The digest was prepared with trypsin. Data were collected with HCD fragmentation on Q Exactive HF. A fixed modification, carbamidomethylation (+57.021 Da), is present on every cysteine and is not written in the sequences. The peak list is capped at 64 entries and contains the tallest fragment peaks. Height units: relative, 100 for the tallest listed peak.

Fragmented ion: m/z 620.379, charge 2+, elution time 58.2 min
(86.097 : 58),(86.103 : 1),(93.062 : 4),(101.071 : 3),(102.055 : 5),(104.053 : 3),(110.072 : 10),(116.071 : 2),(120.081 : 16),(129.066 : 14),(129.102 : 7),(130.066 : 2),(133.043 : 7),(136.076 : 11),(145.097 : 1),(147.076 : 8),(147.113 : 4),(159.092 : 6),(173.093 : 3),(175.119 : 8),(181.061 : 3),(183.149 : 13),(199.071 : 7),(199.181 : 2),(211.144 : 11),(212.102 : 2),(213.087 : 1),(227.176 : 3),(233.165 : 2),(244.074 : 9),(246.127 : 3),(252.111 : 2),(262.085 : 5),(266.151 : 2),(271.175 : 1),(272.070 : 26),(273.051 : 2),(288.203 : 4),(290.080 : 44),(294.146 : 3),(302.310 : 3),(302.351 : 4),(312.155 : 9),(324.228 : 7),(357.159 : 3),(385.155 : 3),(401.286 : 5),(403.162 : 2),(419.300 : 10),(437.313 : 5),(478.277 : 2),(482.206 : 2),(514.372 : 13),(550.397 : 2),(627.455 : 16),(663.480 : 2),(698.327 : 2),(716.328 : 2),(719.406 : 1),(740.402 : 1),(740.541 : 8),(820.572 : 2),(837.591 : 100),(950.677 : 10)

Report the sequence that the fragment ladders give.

Taking the precursor at m/z 620.379 with its charge of 2+, we get a neutral mass of 1238.743 Da.

y series, read from the C-terminus, beginning at water plus a proton (19.018):
y1 175.119: +156.101 = R
y2 288.203: +113.084 = L/I
y3 401.286: +113.083 = L/I
y4 514.372: +113.086 = L/I
y5 627.455: +113.083 = L/I
y6 740.541: +113.086 = L/I
y7 837.591: +97.050 = P
y8 950.677: +113.086 = L/I
Interval from the last y ion to the full peptide (MH+): 289.07 = tentatively C(+57.02) + E, order unknown

b ladder (N-terminus first), start = proton (1.007):
b2 290.080: +289.073 = tentatively C(+57.02) + E, order unknown
b3 403.162: +113.082 = L/I

That gives [gap 289.073]LPLLLLLR; these steps do not settle the rest. Each L may be isoleucine.

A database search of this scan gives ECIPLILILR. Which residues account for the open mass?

The gap of 289.073 is EC[Carbamidomethyl], calculated 289.073.
Whole peptide: calculated 1238.742 Da, measured 1238.743.

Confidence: secure, 99%
Fragment annotation: 86.097 [Imm-L/I]; 102.055 [a1]; 133.043 [Imm-C(cam)]; 175.119 [y1]; 183.149 [internal IP-CO]; 199.181 [internal LI-CO]; 211.144 [internal IP]; 227.176 [internal LI]; 262.085 [a2]; 271.175 [y2-NH3]; 272.070 [b2-H2O]; 288.203 [y2]; 290.080 [b2]; 324.228 [internal IPL]; 385.155 [b3-H2O]; 401.286 [y3]; 403.162 [b3]; 419.300 [y7++]; 437.313 [internal IPLI]; 482.206 [b4-H2O]; 514.372 [y4]; 550.397 [internal PLILI]; 627.455 [y5]; 663.480 [internal PLILIL]; 740.541 [y6]; 820.572 [y7-NH3]; 837.591 [y7]; 950.677 [y8]